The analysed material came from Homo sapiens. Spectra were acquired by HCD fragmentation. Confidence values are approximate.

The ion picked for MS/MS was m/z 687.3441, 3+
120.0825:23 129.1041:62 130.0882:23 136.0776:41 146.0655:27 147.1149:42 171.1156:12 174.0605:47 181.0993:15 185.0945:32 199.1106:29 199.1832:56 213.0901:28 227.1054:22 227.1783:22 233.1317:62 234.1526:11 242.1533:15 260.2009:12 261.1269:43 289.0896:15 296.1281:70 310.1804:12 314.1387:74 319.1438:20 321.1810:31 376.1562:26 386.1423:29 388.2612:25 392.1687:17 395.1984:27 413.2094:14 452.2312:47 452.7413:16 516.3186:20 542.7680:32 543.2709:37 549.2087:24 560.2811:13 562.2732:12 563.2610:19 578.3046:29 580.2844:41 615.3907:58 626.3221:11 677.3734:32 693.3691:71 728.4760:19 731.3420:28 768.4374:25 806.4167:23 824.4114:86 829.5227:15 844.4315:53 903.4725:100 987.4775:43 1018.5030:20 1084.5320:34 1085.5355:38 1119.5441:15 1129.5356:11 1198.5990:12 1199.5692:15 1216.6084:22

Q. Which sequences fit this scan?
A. DPTVFGNLPTDPEVTQAMK
Reliability: high, 99%

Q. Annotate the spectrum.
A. 903.4725: y8, 824.4114: y15^2, 314.1387: b3, 296.1281: b3-H2O, 129.1041: y1-H2O, 844.4315: b8, 261.1269: y2-NH3, 147.1149: y1, 185.0945: a2, 677.3734: y6, 199.1106: int PT, 578.3046: y5, 731.3420: b7, 213.0901: b2, 395.1984: b4-H2O, 130.0882: y1-NH3, 120.0825: imm F, 806.4167: y7, 227.1054: int PE, 1216.6084: y11, 319.1438: int FGN, 1018.5030: y9, 181.0993: int PT-H2O, 1199.5692: y11-NH3, 1119.5441: y10, 413.2094: b4, 560.2811: b5, 1198.5990: y11-H2O, 171.1156: int PT-CO, 626.3221: int PEVTQA

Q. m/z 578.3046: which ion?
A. Peak at m/z 578.3046, assigned y5: the last 5 residues (TQAMK), charge 1+.

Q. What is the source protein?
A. Tyrosine aminotransferase (TAT, P17735), residues 80 to 98.

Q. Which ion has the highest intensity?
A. The identity of the m/z 903.4725 peak is y8: the last 8 residues (PEVTQAMK), charge 1+.